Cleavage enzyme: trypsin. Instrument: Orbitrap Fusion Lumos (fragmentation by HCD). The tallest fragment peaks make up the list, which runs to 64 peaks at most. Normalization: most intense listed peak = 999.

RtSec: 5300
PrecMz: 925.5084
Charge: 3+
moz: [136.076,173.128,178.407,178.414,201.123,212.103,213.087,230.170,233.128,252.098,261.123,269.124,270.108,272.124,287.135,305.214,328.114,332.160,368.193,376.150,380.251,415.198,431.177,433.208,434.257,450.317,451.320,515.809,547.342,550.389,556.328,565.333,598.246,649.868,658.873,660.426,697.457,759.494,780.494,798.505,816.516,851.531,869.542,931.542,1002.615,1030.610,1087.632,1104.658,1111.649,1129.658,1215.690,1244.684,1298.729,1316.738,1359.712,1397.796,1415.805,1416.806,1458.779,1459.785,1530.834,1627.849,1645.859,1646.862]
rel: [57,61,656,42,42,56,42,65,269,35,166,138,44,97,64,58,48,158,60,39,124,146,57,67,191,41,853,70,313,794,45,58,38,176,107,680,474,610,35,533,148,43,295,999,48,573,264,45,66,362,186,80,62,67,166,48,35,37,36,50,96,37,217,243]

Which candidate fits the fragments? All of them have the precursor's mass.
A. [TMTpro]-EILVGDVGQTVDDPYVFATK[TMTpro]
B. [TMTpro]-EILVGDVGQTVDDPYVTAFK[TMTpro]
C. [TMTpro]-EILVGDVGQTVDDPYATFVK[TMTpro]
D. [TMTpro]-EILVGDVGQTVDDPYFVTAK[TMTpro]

Candidate C.

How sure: confident, 99%
Labelled peaks:
136.076: imm. Y
173.128: TV-CO internal
201.123: TV internal
213.087: DP internal
233.128: PY-CO internal
261.123: PY internal
269.124: GQT-H2O internal
272.124: VGD internal
287.135: GQT internal
305.214: whole tag
328.114: DDP internal
332.160: PYA internal
376.150: DPY internal
431.177: TVDD internal
433.208: PYAT internal
434.257: b1
451.320: y1
547.342: b2
550.389: y2
556.328: y7-H2O++
565.333: y7++
660.426: b3
697.457: y3
759.494: b4
780.494: y4-H2O
798.505: y4
816.516: b5
851.531: y5-H2O
869.542: y5
931.542: b6
1002.615: a7
1030.610: b7
1087.632: b8
1111.649: y7-H2O
1129.658: y7
1215.690: b9
1244.684: y8
1298.729: b10-H2O
1316.738: b10
1359.712: y9
1397.796: b11-H2O
1415.805: b11
1416.806: b11 isotope
1458.779: y10
1459.785: y10 isotope
1530.834: b12
1627.849: b13-H2O
1645.859: b13
1646.862: b13 isotope